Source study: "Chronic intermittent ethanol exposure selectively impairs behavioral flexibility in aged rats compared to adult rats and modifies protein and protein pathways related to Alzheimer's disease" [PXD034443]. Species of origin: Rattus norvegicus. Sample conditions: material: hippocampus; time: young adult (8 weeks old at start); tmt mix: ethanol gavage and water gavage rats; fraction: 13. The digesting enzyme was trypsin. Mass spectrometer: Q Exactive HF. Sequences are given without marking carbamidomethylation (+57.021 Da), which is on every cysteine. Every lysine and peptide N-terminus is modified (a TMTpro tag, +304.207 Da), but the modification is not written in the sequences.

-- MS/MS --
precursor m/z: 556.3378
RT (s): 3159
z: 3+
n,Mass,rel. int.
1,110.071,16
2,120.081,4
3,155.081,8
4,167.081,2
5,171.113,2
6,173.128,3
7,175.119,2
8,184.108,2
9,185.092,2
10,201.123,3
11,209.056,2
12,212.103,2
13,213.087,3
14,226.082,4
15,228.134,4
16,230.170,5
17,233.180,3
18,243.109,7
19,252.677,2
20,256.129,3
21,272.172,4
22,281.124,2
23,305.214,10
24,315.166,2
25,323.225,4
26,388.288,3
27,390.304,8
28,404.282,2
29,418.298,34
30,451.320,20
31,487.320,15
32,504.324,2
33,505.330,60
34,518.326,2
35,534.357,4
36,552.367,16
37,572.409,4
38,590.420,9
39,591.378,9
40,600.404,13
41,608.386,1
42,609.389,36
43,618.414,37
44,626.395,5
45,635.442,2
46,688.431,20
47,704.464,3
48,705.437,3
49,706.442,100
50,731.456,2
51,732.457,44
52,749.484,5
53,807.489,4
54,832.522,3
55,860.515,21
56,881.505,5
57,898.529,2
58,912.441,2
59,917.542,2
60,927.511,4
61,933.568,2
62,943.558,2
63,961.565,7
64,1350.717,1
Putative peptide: ISINQTPGTK
Certainty: confident
Other candidates: none in contention
Modified residues: only the fixed ones
Chemical formula: C61[13C]14H129N15[15N]4O22
Share of listed intensity explained: 82%
Cleavages seen: 9 of 9
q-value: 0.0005
Observed mass: 1665.992 Da
Order taken from the database: none
Fragment assignments: 706.442 y4, 505.330 b2, 732.457 b4, 618.414 b3, 609.389 y3, 418.298 b1, 860.515 b5, 688.431 y4-H2O, 451.320 y1, 552.367 y2, 487.320 b2-H2O, 600.404 b3-H2O, 305.214 tag ion, 591.378 y3-H2O, 590.420 a3, 155.081 int. PG, 390.304 a1, 961.565 b6, 243.109 int. NQ, 807.489 y5, 534.357 y2-H2O, 228.134 int. IN, 704.464 a4, 256.129 int. TPG, 832.522 a5, 173.128 int. SI-CO, 201.123 int. SI, 933.568 a6, 917.542 y6-H2O, 943.558 b6-H2O, 315.166 int. SIN